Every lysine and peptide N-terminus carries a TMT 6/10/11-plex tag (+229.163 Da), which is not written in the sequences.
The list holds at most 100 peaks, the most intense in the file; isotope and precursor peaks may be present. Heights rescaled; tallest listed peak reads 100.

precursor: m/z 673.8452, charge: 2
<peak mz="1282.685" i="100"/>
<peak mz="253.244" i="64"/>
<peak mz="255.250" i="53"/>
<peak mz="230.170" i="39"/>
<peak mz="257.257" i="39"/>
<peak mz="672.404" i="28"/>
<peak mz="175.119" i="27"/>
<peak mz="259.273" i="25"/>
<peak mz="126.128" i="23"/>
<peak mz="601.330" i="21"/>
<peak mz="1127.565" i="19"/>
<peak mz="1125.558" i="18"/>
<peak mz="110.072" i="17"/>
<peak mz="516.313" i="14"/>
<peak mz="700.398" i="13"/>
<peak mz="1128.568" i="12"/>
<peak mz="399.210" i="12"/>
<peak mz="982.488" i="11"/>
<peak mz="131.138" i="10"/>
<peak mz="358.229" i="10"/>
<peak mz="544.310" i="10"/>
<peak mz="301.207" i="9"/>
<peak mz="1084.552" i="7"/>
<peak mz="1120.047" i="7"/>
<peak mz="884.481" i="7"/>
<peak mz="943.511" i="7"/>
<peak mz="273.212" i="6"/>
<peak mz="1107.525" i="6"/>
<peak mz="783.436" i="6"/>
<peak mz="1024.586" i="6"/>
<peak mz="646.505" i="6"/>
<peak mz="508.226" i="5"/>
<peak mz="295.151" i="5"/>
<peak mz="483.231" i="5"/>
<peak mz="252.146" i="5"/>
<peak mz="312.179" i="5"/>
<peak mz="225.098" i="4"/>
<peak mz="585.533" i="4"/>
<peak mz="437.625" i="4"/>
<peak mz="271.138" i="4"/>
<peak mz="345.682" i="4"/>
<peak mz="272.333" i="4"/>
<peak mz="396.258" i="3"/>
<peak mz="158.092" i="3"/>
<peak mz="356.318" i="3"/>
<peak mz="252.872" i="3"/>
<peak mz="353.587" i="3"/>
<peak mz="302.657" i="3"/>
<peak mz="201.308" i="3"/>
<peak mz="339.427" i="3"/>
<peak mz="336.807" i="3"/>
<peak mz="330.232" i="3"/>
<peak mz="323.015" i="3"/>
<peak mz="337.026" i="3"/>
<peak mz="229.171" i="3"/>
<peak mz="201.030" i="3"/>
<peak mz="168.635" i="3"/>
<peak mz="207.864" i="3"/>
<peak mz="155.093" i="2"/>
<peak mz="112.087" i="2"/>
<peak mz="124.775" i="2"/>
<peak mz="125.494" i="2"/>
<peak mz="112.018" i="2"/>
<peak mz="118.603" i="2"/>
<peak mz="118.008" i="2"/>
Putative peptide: AGWGVM[Oxidation]TSHR
How sure: 0.99
Runners-up: nothing close
Elemental formula: C55[13C]4H92N17[15N]O16S | Theoretical neutral mass: 1345.6764 Da | Precursor error: -0.4 ppm | Matched intensity: 39% | Cleavages seen: 8 of 9 | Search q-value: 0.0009 | Protein: phosphopyruvate hydratase (KIW84_031434, A0A9D4XT24) | Order not fixed by the main ion series: M6-T7
Explained peaks: 230.170 (whole tag) | 672.404 (a5) | 175.119 (y1) | 126.128 (reporter) | 601.330 (b4) | 110.072 (imm. H) | 516.313 (a3) | 700.398 (b5) | 399.210 (y3) | 982.488 (y9-64) | 131.138 (reporter) | 358.229 (b2) | 544.310 (b3) | 301.207 (b1) | 884.481 (b7-64) | 273.212 (a1) | 783.436 (b6-64) | 295.151 (y2-17) | 483.231 (y4-17) | 312.179 (y2) | 158.092 (y1-17) | 330.232 (a2) | 112.087 (imm. R-17)

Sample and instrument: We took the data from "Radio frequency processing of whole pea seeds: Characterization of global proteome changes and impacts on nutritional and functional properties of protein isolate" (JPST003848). In terms of species, the sample is from Lathyrus oleraceus subsp. oleraceus. The sample: material: seed protein isolate. Digestion protease: trypsin. Measurements were performed with Q Exactive as the instrument.